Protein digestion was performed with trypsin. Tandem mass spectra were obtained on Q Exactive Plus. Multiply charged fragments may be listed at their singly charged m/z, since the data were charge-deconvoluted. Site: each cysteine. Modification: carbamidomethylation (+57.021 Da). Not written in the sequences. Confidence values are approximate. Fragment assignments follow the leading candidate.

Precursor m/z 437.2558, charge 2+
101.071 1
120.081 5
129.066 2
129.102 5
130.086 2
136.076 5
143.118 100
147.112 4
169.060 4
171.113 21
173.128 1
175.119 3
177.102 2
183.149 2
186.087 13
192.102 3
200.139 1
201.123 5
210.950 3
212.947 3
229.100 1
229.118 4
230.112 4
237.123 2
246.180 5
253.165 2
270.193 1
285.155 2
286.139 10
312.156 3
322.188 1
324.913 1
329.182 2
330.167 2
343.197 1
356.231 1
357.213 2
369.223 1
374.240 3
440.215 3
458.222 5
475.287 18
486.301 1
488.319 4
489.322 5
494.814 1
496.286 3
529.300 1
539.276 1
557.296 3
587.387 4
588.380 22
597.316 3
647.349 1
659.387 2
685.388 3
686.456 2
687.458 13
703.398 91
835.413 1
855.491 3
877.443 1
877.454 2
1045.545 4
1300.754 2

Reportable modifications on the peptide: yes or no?
Modifications to report: none.

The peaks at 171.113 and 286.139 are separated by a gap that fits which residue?
Observed difference: 115.026. Matching residue: aspartate (D). Residue mass: 115.027.

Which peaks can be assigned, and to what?
101.071 -> imm Q, 129.102 -> y1-H2O, 130.086 -> y1-NH3, 143.118 -> a2, 147.112 -> y1, 171.113 -> b2, 201.123 -> ID-CO internal, 229.118 -> ID internal, 230.112 -> TQ internal, 246.180 -> y2, 286.139 -> b3, 312.156 -> DLT-H2O internal, 329.182 -> TQV internal, 330.167 -> DLT internal, 343.197 -> y6-H2O++, 356.231 -> y3-H2O, 357.213 -> y3-NH3, 374.240 -> y3, 458.222 -> DLTQ internal, 475.287 -> y4, 685.388 -> y6-H2O, 703.398 -> y6

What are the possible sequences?
GIDLTQVK
Reliability: 0.99